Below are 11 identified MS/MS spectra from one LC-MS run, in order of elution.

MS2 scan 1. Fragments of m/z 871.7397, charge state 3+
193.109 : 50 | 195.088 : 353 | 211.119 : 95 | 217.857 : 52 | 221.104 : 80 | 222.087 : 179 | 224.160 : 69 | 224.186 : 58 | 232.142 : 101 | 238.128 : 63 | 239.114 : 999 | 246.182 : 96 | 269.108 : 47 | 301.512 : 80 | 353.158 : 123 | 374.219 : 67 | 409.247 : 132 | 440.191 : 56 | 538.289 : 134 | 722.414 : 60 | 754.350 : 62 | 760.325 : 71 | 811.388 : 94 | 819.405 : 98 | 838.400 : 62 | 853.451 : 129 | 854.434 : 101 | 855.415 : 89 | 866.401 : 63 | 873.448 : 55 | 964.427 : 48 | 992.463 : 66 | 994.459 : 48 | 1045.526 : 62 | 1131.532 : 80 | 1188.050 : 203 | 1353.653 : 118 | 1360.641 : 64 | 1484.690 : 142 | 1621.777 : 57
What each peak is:
211.119: a2
221.104: b2-H2O
239.114: b2
246.182: y2
269.108: int(HM)
353.158: b3
409.247: y3
440.191: b4
538.289: y4
722.414: y6
760.325: b15²⁺
811.388: y14²⁺
992.463: b10
1188.050: y22²⁺
1353.653: y12
1484.690: y13
1621.777: y14
Peptide call: THNSTSGVAHHMSGDEKDAIEYVK (confidence 90%)
Molecular formula: C109H169N33O40S
Order not shown by the fragments: T1-H2, T5-H10, S13-D15, E16-D18, A19-I20, V23-K24

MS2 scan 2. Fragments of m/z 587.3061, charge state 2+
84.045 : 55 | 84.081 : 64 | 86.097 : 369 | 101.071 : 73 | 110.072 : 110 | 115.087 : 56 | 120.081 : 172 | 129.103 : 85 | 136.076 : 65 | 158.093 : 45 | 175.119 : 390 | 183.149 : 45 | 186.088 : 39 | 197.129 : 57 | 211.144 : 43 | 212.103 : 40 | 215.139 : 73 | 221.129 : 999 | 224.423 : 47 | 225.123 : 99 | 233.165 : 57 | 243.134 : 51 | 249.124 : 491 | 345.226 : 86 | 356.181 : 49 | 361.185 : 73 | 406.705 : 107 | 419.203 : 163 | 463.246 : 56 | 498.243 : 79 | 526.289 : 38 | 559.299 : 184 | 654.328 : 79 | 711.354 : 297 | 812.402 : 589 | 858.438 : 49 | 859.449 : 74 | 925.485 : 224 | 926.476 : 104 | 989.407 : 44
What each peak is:
86.097: imm(L/I)
110.072: imm(H)
120.081: imm(F)
158.093: y1-NH3
175.119: y1
197.129: int(IT-H2O)
215.139: int(IT)
221.129: a2
249.124: b2
356.181: y7²⁺
361.185: y3
406.705: y8²⁺
498.243: y4
654.328: y6
711.354: y7
812.402: y8
925.485: y9
Peptide call: TFITGGVHADR (confidence 99%)
Molecular formula: C51H80N16O16
Protein match: Acyl-CoA dehydrogenase family protein (OGH68_12605, A0ABY6I8C4)
Residues: 158-168
Order not shown by the fragments: T1-F2, G6-V7, A9-D10

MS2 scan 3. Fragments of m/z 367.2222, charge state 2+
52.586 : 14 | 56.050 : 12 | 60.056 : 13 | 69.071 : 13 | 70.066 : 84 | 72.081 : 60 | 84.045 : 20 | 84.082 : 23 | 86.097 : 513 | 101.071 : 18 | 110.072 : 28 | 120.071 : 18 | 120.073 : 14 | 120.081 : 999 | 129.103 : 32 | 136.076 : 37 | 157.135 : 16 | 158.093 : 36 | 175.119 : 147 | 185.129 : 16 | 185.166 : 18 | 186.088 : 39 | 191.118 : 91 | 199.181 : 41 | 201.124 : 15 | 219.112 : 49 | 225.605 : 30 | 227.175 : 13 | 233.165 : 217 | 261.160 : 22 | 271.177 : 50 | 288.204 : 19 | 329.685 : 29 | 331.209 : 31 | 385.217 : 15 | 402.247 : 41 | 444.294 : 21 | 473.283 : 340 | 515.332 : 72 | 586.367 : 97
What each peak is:
72.081: imm(V)
86.097: imm(L/I)
120.081: imm(F)
157.135: int(AL-CO)
158.093: y1-NH3
175.119: y1
185.129: int(AL)
191.118: a2
219.112: b2
331.209: y3
444.294: y4
515.332: y5
586.367: y6
Peptide call: FAALGVR (confidence 99%)
Molecular formula: C34H56N10O8
Protein match: Class I SAM-dependent methyltransferase (OGH68_21875, A0ABY6IA30)
Residues: 97-103
Order not shown by the fragments: G5-V6

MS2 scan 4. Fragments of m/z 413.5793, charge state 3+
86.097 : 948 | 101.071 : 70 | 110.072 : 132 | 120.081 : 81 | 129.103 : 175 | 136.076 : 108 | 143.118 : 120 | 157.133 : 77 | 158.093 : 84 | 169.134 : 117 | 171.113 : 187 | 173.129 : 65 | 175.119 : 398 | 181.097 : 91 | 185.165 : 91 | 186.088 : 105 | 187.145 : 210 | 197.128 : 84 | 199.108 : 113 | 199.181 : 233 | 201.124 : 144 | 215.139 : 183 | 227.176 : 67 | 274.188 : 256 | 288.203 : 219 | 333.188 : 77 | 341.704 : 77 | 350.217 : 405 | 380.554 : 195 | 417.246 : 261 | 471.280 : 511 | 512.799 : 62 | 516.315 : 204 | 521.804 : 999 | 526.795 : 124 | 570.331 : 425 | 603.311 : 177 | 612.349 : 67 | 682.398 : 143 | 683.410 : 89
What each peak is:
86.097: imm(L/I)
158.093: y1-NH3
169.134: a2
171.113: int(PT-CO)
175.119: y1
181.097: int(PT-H2O)
187.145: int(TL-CO)
197.128: b2
199.108: int(PT)
215.139: int(TL)
333.188: y3
341.704: y6-NH3²⁺
350.217: y6²⁺
380.554: y10³⁺
471.280: y8²⁺
512.799: y9-H2O²⁺
521.804: y9²⁺
570.331: y10²⁺
682.398: y6-NH3
Peptide call: VPTLEPLRGTR (confidence 99%)
Molecular formula: C54H95N17O16
Protein match: Depupylase/deamidase Dop (dop, A0ABY6IHC8)
Residues: 464-474
Order not shown by the fragments: L4-E5, P6-R8, G9-T10

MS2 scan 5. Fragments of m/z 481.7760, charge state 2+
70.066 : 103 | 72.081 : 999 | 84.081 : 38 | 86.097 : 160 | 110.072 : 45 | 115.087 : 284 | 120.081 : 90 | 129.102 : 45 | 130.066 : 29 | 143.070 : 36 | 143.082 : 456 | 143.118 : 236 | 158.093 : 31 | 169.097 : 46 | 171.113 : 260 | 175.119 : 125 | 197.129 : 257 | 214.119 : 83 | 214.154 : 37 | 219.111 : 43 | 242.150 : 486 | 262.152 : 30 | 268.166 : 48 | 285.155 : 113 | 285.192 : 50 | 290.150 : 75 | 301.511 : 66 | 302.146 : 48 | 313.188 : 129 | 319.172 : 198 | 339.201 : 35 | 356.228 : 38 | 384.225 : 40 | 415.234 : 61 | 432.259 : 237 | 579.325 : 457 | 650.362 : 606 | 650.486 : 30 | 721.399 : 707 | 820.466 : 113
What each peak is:
72.081: imm(V)
86.097: imm(L/I)
115.087: a2
120.081: imm(F)
143.082: b2
143.118: int(AV-CO)
158.093: y1-NH3
171.113: int(AV)
175.119: y1
214.154: a3
219.111: int(AF)
242.150: b3
262.152: y2
285.192: a4
290.150: int(AAF)
302.146: y3-NH3
313.188: b4
319.172: y3
356.228: a5
384.225: b5
415.234: y4-NH3
432.259: y4
579.325: y5
650.362: y6
721.399: y7
820.466: y8
Peptide call: AAVAAFIGSR (confidence 99%)
Molecular formula: C43H71N13O12
Order not shown by the fragments: none

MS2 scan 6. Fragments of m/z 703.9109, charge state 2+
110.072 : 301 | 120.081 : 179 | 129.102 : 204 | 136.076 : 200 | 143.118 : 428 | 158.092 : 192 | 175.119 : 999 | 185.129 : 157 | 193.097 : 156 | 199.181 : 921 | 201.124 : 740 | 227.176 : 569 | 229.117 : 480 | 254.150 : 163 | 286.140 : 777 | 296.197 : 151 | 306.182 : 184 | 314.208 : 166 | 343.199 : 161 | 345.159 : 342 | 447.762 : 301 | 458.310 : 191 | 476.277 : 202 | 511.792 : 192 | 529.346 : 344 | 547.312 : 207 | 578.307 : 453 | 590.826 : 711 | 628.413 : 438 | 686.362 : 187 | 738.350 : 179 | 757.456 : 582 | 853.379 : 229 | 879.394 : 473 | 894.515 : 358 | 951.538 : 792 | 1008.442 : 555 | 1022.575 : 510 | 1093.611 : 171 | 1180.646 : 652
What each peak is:
110.072: imm(H)
158.092: y1-NH3
175.119: y1
199.181: a2
201.124: int(LS)
227.176: b2
296.197: b3-H2O
314.208: b3
343.199: int(LSAA)
447.762: y8²⁺
458.310: y4
476.277: y9²⁺
511.792: y10²⁺
529.346: y5
547.312: y11²⁺
590.826: y12²⁺
628.413: y6
757.456: y7
894.515: y8
951.538: y9
1022.575: y10
1093.611: y11
1180.646: y12
Peptide call: LLSAAGHEVAGIIR (confidence 99%)
Molecular formula: C62H107N19O18
Order not shown by the fragments: G11-I13
Probable second peptide in the scan: DLGIEGEDGFAQR, charge 2, m/z 703.83; its peaks: b2 229.117, b3 286.140, y5 578.307, y8 879.394, y9 1008.442

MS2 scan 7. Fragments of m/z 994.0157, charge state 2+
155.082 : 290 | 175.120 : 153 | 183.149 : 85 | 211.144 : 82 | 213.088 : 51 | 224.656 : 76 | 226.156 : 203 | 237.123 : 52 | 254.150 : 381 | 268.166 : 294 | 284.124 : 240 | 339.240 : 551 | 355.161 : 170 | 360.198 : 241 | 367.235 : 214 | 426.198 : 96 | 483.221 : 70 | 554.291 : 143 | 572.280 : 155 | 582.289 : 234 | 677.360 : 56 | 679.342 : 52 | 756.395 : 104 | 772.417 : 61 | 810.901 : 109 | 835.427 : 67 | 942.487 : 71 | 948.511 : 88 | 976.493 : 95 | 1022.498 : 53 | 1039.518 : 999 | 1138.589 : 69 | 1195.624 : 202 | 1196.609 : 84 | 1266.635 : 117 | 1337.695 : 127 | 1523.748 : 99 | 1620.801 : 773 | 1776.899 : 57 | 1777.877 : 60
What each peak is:
155.082: int(PG)
175.120: y1
183.149: a2
211.144: b2
213.088: int(PD)
254.150: int(PGV)
268.166: b3
284.124: int(PGE)
339.240: a4
355.161: int(PGEA)
360.198: y3
367.235: b4
426.198: int(PGEAA)
483.221: int(PGEAAG)
572.280: y5
756.395: y7
810.901: y17²⁺
948.511: b11
1022.498: y10-NH3
1039.518: y10
1138.589: y11
1195.624: y12
1266.635: y13
1337.695: y14
1523.748: y16
1620.801: y17
1776.899: y19
Peptide call: IPGVPGEAAGVPGELAPDANR (confidence 99%)
Molecular formula: C86H139N25O29
Order not shown by the fragments: I1-P2, G6-E7, P12-E14, L15-A16, P17-D18, A19-N20

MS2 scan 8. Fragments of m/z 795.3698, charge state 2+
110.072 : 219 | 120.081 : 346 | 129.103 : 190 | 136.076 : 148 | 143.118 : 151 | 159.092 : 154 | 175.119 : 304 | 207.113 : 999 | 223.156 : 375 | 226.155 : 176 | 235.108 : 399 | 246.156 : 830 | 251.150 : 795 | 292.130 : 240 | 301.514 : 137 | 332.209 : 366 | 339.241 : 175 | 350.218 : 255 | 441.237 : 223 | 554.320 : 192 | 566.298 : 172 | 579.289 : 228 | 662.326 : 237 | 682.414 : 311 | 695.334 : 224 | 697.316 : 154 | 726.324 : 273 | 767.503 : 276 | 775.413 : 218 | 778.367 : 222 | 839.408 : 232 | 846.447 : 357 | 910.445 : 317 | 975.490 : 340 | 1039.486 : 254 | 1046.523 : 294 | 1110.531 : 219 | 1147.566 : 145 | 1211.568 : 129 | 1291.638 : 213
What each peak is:
120.081: imm(F)
175.119: y1
207.113: a2
235.108: b2
246.156: y2
292.130: b3
579.289: y5
662.326: y6-CH4SO
726.324: y6
775.413: y7-CH4SO
839.408: y7
846.447: y8-CH4SO
910.445: y8
975.490: y9-CH4SO
1039.486: y9
1046.523: y10-CH4SO
1110.531: y10
1211.568: y11
Peptide call: SFGSTAEAIM(+15.99)AFDAR (confidence 99%)
Molecular formula: C68H104N18O24S
Protein match: DNA-directed RNA polymerase subunit beta' (rpoC, A0ABY6I9X6)
Residues: 603-617
Order not shown by the fragments: S1-F2, A11-D13

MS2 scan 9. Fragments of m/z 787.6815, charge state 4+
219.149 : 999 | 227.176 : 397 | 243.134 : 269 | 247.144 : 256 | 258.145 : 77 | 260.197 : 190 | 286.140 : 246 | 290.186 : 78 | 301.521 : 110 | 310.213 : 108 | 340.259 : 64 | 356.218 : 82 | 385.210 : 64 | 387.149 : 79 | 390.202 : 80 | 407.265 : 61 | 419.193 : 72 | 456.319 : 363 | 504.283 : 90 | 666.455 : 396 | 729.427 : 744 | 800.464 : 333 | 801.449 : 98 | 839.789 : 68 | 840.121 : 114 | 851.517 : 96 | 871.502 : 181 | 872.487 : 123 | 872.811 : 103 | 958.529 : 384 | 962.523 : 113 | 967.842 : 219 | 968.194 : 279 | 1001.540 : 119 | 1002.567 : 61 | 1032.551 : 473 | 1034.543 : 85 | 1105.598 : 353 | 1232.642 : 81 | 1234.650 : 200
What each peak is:
219.149: a2
247.144: b2
260.197: y2
286.140: int(DGI)
310.213: int(LPV)
385.210: int(VDGI)
387.149: int(VGDD)
407.265: int(PLPV)
419.193: b4
456.319: y4
666.455: y6
839.789: y24³⁺
840.121: y24³⁺+i
851.517: y16²⁺
872.811: y25³⁺
967.842: y28³⁺
1232.642: b24-H2O²⁺
Peptide call: FVDGIVGDDVKDADGRLHTGITSIPLPVLK (confidence 90%)
Molecular formula: C141H231N37O44
Order not shown by the fragments: F1-V2, D3-G4, G7-D14, G15-I24, P25-L26, P27-V28, L29-K30
Probable second peptide in the scan: LLLEFSAAPGTVLSR, charge 2, m/z 787.45; its peaks: b2 227.176, b3 340.259, y7 729.427, y8 800.464, y9 871.502, y10 958.529, y11 1105.598

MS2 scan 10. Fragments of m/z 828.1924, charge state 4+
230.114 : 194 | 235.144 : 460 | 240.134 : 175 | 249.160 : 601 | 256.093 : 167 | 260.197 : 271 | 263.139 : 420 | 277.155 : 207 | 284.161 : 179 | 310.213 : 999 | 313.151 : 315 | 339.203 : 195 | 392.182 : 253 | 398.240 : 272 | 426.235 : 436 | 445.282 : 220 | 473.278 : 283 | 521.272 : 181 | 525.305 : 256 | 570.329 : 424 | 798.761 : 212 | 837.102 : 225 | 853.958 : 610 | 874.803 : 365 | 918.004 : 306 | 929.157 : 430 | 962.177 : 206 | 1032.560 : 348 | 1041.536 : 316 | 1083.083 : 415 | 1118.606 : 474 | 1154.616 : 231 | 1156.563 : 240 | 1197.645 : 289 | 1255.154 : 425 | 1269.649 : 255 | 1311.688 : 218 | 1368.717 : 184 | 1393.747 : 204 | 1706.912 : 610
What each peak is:
230.114: int(TQ)
235.144: int(VY-CO)
260.197: y2
263.139: int(VY)
277.155: y4-NH3²⁺
310.213: int(PLV)
313.151: b4
339.203: int(PLQ)
392.182: int(YLD)
398.240: a5
426.235: b5
473.278: int(PLVY)
521.272: y8²⁺
525.305: b6
570.329: y4
798.761: y21³⁺
837.102: y22³⁺
853.958: y14²⁺
874.803: y23³⁺
918.004: y15²⁺
929.157: y24³⁺
962.177: y25³⁺
1032.560: y17²⁺
1041.536: y8
1083.083: y18²⁺
1118.606: y19²⁺
1156.563: y9
1197.645: y21²⁺
1255.154: y22²⁺
1269.649: y10
1311.688: y23²⁺
1368.717: y11
1706.912: y14
Peptide call: SGAPLVYLDSAATTQKPLQVLDAERDFYLK (confidence 99%)
Molecular formula: C150H237N37O47
Order not shown by the fragments: S1-P4, S10-A11, T14-Q15, P17-Q19, A23-D26, F27-Y28, L29-K30

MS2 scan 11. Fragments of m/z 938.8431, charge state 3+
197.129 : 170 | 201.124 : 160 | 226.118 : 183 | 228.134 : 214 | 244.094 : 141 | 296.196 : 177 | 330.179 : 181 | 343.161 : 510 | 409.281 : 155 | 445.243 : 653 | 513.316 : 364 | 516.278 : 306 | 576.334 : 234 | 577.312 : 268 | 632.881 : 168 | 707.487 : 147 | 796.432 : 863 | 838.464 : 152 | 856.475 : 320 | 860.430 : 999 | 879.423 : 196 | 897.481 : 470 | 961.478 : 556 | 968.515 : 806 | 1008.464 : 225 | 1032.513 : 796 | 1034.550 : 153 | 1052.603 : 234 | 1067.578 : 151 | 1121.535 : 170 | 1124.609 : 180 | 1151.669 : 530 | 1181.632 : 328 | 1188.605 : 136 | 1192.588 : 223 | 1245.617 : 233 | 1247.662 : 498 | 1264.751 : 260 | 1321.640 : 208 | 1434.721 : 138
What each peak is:
197.129: int(PV)
201.124: a2
228.134: int(GVA)
296.196: int(PVV)
409.281: int(LPVV)
513.316: y5-CH4SO
576.334: b11²⁺
577.312: y5
632.881: b12²⁺
796.432: y8-CH4SO
838.464: b8-H2O
856.475: b8
860.430: y8
897.481: y9-CH4SO
961.478: y9
968.515: y10-CH4SO
1032.513: y10
1052.603: b10
1067.578: y11-CH4SO
1124.609: y12-CH4SO
1151.669: b11
1181.632: b25-H2O²⁺
1188.605: y12
1245.617: y13
1264.751: b12
Peptide call: EVSELGKLPVVLFSAGGVATPADAALM(+15.99)R (confidence 90%)
Molecular formula: C125H208N32O39S
Protein match: Pyridoxal 5'-phosphate synthase subunit PdxS (pdxS, A0ABY6I5F9)
Residues: 206-233
Order not shown by the fragments: E1-L8, P9-V10, F13-A15, G17-V18, P21-D23, A24-R28

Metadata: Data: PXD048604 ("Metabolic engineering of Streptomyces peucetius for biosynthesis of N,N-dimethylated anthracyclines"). Biological source: Streptomyces peucetius subsp. caesius. Digestion was done with trypsin. Instrument: Q Exactive HF, HCD.